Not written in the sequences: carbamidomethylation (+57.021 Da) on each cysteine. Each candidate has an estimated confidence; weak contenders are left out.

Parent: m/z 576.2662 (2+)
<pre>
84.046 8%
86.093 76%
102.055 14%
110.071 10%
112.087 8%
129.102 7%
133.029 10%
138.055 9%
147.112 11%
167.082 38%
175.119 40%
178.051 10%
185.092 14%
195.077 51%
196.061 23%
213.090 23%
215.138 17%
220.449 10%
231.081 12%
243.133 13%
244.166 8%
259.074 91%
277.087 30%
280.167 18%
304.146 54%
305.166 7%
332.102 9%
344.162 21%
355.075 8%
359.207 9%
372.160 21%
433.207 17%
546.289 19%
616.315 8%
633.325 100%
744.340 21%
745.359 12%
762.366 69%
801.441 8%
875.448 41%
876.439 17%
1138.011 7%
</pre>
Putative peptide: EM(ox)IESLEER [99%]
Formula: C46H78N12O20S
Theoretical neutral mass: 1150.5176 Da
Intensity explained: 51%
Bonds covered: 6 of 8
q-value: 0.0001
Protein match: DNA-directed RNA polymerase subunit beta' (rpoC, Q97NQ8)
Location: 834-842
Residues the ladder does not order: E1-M2
What each peak is:
- 175.119: y1
- 433.207: y3
- 546.289: y4
- 633.325: y5
- 762.366: y6
- 875.448: y7
- 277.087: b2
- 213.090: b2-CH4SO
- 259.074: b2-H2O
- 372.160: b3-H2O
- 102.055: a1
- 215.138: internal IE-CO
- 243.133: internal IE
- 84.046: imm E-H2O
- 112.087: imm R-NH3

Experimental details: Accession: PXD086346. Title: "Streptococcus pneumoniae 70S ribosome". The biological material was derived from Streptococcus pneumoniae TIGR4. Conditions of this sample: strain: TIGR4; material: purified 70S ribosome; extract: in-gel trypsin digest, three gel slices. Cleavage enzyme: trypsin. The spectra were recorded on Q Exactive HF.